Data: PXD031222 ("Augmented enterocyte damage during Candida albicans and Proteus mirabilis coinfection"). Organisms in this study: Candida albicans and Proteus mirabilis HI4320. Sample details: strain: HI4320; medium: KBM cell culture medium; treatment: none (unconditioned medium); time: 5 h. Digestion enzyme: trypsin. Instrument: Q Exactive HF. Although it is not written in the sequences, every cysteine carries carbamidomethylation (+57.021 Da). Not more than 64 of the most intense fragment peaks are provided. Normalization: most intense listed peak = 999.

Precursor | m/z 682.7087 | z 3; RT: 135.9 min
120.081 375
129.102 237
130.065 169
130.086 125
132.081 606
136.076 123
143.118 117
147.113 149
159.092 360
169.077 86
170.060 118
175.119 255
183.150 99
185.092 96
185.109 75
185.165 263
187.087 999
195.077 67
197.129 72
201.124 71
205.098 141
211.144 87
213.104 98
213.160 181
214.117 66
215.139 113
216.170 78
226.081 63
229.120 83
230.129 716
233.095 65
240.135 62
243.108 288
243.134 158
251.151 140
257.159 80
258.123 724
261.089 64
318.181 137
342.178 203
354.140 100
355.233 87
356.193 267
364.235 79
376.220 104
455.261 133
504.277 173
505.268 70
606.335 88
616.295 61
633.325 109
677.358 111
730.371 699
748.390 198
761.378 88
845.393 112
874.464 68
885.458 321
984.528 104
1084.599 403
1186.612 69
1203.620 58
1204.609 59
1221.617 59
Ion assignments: y1 +K at 147.113; y3 +TQ at 376.220; y4 +E at 505.268; y5 +Q at 633.325; y6 +Q at 761.378; y7 +I at 874.464; y9 +PL at 1084.599; b2 +AW at 258.123; y1-H2O at 129.102; y1-NH3 at 130.086; y2-H2O at 257.159; y5-NH3 at 616.295; a2 at 230.129; int VNQ at 342.178; int QLL at 355.233; int NQL at 356.193; int LLH at 364.235; int VNQL at 455.261; imm W at 159.092
Candidates:
1. AWVNQLLHPLIQQETQK | 98%
Chemical formula: C93H148N26O26
Calculated mass: 2045.1058 Da
Explained intensity: 35%
Cleavages seen: 8 of 16
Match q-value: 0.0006
From protein: Dephospho-CoA kinase (coaE, B4F0Z4)
Location: 82-98
Species: Proteus mirabilis
Observed mass: 2045.104 Da
Residues whose order the peaks leave open: A1-W2, V3-H8, P9-L10, T15-Q16
Likely interfering peptide: FGIVEGLM[Oxidation]TTVHATTATQR [z=3] - y1 at 175.119; b2 at 205.098; b3 at 318.181; y6 at 677.358; y7 at 748.390; y8 at 885.458; y9 at 984.528; y11 at 1186.612